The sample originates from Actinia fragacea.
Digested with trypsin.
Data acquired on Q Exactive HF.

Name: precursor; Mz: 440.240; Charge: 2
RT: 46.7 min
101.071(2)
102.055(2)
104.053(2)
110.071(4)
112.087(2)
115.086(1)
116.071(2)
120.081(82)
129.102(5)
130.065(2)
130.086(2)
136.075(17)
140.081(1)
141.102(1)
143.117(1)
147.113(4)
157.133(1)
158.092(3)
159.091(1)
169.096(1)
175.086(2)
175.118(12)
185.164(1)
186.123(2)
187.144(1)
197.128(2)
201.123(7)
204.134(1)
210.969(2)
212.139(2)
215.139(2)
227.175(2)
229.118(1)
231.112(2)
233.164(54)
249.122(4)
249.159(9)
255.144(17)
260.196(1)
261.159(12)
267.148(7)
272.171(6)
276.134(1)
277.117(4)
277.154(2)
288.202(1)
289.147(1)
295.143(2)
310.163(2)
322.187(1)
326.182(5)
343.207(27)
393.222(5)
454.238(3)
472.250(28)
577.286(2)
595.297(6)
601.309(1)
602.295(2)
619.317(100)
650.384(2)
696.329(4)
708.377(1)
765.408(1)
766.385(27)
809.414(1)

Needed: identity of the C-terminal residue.
The residue is arginine (R).

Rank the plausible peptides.
  LFFEAPR (99%)

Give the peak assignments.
{"imm E": 102.06, "imm R-NH3": 112.09, "imm F": 120.08, "int. AP-CO": 141.10, "y1-NH3": 158.09, "int. AP": 169.10, "y1": 175.12, "a2": 233.16, "int. FE-CO": 249.12, "y2-NH3": 255.14, "b2": 261.16, "int. FF-CO": 267.15, "y2": 272.17, "int. FE": 277.12, "int. FF": 295.14, "y5(2+)": 310.16, "y3-NH3": 326.18, "y3": 343.21, "y4-H2O": 454.24, "y4": 472.25, "y5-H2O": 601.31, "y5-NH3": 602.30, "y5": 619.32, "y6": 766.39}

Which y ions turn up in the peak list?
y1, y2, y3, y4, y5 and y6.

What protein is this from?
Echinoderm microtubule-associated protein-like 6 (LOC116305603, A0A6P8IWD2, Actinia tenebrosa), residues 1154 to 1160.

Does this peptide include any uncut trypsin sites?
None present.